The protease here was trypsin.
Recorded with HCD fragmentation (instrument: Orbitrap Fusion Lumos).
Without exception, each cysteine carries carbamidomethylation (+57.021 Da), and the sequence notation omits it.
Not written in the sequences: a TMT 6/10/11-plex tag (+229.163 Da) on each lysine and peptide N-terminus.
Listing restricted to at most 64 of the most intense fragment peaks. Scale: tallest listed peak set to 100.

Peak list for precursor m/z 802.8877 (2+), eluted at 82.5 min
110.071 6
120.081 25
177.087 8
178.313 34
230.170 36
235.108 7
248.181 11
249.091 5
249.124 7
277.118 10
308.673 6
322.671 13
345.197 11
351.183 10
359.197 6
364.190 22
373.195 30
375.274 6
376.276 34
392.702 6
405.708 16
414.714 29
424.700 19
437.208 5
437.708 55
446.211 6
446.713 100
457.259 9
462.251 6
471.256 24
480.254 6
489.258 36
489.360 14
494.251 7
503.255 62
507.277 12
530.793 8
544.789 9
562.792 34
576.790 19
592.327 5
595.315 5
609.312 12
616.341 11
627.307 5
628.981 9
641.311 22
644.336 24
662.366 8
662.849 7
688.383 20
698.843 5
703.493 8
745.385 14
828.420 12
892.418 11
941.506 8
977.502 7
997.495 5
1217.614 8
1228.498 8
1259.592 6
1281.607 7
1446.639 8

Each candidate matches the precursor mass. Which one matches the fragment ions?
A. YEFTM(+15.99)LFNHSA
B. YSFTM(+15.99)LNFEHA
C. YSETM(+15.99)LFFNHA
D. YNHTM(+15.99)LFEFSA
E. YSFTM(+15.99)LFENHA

Selected: D, YNHTM(+15.99)LFEFSA. Series b and y, matched ions: 1 for A, 0 for B, 1 for C, 10 for D and 0 for E.

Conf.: 0.99
Fragment ions:
b5++ 446.713
b6++ 503.255
b5-H2O++ 437.708
tag ion 230.170
imm F 120.081
b3+ 644.336
b8++ 641.311
b7++ 576.790
b4+ 745.385
b5-CH4SO+ 828.420
b2+ 507.277
a3+ 616.341
b5+ 892.418
internal-FE 277.118
b6-CH4SO+ 941.506
b8-CH4SO+ 1217.614
y2+ 177.087
b8+ 1281.607
internal-FE-CO 249.124
b6-H2O++ 494.251
internal-FS 235.108
imm H 110.071
b3-NH3+ 627.307
internal-TM(+15.99) 249.091